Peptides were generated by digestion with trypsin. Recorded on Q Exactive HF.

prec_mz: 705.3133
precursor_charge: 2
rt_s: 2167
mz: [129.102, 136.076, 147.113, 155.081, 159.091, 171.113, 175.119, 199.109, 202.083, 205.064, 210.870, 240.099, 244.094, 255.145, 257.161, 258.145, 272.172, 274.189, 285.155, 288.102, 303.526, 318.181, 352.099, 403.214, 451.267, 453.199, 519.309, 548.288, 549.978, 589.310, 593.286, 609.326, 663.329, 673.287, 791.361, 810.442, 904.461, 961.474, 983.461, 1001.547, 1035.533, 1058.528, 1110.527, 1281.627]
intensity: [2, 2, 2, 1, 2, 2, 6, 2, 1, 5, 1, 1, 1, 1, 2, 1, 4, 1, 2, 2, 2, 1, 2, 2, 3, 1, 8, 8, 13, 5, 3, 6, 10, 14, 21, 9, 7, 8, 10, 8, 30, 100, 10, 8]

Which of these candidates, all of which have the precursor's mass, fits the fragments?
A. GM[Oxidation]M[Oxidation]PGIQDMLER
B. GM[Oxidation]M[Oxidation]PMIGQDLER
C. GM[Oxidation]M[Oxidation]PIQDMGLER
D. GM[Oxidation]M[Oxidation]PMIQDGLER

A. b and y ions matched in the spectrum: 8 for A, 5 for B, 5 for C and 5 for D.

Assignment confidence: 0.99
Explained peaks:
internal PG 155.081
internal GI 171.113
y1 175.119
b2 205.064
internal QD 244.094
b3-CH4SO 288.102
b3 352.099
y4 548.288
y6 791.361
y7 904.461
y8 961.474
y9 1058.528